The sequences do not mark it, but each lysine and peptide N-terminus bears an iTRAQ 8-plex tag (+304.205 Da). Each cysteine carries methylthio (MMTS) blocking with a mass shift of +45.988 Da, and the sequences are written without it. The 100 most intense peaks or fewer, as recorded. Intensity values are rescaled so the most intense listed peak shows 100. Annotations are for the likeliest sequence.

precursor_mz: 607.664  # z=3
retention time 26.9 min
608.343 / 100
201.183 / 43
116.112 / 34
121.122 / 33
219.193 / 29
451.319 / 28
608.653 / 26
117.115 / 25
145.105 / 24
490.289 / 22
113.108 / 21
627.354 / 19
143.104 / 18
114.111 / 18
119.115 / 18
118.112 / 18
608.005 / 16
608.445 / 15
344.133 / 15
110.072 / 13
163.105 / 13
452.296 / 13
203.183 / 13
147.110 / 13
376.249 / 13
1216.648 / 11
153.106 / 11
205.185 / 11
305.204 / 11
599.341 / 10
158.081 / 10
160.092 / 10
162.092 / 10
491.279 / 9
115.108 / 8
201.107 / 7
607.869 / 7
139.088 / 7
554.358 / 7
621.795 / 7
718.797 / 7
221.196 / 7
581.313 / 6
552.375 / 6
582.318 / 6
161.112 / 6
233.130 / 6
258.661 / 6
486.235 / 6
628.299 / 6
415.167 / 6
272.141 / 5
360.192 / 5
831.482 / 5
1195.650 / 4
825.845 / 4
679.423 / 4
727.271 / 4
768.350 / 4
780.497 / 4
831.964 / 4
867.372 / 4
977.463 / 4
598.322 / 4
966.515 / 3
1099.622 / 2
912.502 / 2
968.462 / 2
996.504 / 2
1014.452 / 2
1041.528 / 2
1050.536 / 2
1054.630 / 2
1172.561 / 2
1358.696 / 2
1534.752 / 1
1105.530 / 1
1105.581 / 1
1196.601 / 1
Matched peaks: 451.319 (y1), 552.375 (y2), 376.249 (b1), 490.289 (b2), 627.354 (b3), 1041.528 (b7), 110.072 (imm. H), 113.108 (tag reporter), 114.111 (tag reporter), 115.108 (tag reporter), 116.112 (tag reporter), 117.115 (tag reporter), 118.112 (tag reporter), 119.115 (tag reporter), 121.122 (tag reporter)
Rank 1: ANHPMDAEVTK (98%)
Mods: only the fixed ones
Molecular formula: C64[13C]14H129N21[15N]2O24S
Monoisotopic mass: 1819.9712 Da
Protein match: AP-2 complex subunit alpha-1 (AP2A1, O95782)
Organism: Homo sapiens

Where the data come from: Species: Homo sapiens. Protease: trypsin. Instrument = TripleTOF 5600.